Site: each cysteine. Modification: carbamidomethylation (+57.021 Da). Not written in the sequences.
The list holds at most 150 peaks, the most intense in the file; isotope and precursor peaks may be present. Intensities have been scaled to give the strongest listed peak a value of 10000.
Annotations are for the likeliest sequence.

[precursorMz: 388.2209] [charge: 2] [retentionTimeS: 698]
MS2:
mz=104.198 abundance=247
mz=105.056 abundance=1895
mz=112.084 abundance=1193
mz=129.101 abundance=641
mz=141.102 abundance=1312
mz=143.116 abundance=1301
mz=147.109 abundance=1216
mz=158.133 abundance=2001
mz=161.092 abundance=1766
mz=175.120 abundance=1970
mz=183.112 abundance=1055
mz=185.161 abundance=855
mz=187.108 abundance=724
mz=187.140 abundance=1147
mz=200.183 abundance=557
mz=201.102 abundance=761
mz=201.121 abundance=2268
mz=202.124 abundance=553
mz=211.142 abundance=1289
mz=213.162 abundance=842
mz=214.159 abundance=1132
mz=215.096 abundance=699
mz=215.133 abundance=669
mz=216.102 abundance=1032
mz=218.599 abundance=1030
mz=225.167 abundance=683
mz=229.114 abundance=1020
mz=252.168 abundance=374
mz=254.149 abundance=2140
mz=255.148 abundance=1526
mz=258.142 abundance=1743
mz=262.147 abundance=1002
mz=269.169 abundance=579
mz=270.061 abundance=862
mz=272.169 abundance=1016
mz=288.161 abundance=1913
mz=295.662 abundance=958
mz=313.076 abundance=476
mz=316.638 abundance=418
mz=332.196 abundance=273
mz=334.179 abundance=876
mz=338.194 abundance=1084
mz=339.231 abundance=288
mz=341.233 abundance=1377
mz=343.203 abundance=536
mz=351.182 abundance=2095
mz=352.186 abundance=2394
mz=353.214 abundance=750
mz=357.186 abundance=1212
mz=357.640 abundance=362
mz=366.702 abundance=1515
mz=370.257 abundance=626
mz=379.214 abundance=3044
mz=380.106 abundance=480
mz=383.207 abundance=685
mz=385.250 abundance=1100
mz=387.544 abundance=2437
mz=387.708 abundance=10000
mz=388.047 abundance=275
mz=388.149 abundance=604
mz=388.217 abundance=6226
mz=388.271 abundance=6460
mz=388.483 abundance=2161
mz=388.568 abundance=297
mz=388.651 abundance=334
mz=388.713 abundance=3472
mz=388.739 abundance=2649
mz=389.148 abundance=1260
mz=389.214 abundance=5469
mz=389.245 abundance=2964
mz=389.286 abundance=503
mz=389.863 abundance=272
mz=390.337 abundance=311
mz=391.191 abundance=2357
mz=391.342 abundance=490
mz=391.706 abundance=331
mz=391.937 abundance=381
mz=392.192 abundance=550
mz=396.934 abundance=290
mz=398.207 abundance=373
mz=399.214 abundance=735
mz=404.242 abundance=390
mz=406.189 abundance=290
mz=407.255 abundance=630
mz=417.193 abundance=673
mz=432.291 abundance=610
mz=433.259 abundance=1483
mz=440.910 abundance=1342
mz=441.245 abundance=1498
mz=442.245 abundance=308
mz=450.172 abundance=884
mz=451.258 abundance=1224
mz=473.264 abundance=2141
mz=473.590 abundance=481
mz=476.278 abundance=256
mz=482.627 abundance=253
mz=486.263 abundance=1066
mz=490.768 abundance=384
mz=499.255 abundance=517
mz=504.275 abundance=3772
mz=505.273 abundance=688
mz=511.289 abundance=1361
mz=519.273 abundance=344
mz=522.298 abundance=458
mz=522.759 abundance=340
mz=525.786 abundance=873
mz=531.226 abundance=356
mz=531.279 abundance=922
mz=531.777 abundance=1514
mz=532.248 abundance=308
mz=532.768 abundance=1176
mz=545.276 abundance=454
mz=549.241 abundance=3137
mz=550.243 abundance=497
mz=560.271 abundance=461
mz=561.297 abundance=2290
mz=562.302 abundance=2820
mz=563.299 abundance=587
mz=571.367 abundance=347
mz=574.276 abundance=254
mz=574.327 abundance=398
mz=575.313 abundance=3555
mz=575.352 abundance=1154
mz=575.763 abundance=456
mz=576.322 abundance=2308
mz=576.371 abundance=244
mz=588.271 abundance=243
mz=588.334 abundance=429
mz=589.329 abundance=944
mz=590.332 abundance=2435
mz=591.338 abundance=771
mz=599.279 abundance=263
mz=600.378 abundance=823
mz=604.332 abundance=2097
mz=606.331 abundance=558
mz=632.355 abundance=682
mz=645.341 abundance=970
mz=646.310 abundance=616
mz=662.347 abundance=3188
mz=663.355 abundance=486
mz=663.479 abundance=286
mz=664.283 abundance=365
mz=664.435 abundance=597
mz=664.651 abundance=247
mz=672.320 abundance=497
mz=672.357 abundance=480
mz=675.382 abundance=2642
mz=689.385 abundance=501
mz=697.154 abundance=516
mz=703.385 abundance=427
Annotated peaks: 175.120 (y1 +R), 262.147 (y2 +S), 391.191 (y3 +E), 504.275 (y4 +L), 575.313 (y5 +A), 288.161 (y5^2+), 662.347 (y6 +S), 201.121 (b2 +LS), 385.250 (b4 +AL), 486.263 (y4-H2O), 183.112 (b2-H2O), 254.149 (b3-H2O), 379.214 (precursor-H2O^2+), 388.217 (precursor^2+), 202.124 (b2 M+1), 505.273 (y4 M+1), 663.355 (y6 M+1)
Ranking:
1. LSALESR (0.95)
Modifications: none
Formula: C32H58N10O12
Calculated monoisotopic mass: 774.4236 Da
Intensity explained: 20%
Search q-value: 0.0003
Precursor neutral mass: 774.427 Da

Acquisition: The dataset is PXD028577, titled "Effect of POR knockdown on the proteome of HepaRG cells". The sample originates from Homo sapiens. Proteomic effects of CRISPR/Cas9-mediated POR knockdown in the human hepatic cell line HepaRG were studied. Two independent POR knockdown lines were compared with a vector control line using label-free LC-MS/MS, with three biological replicates each. Experimental condition: strain: HepaRG; material: differentiated HepaRG cells. The protease here was trypsin. Note that the instrument was 6550 iFunnel Q-TOF LC/MS.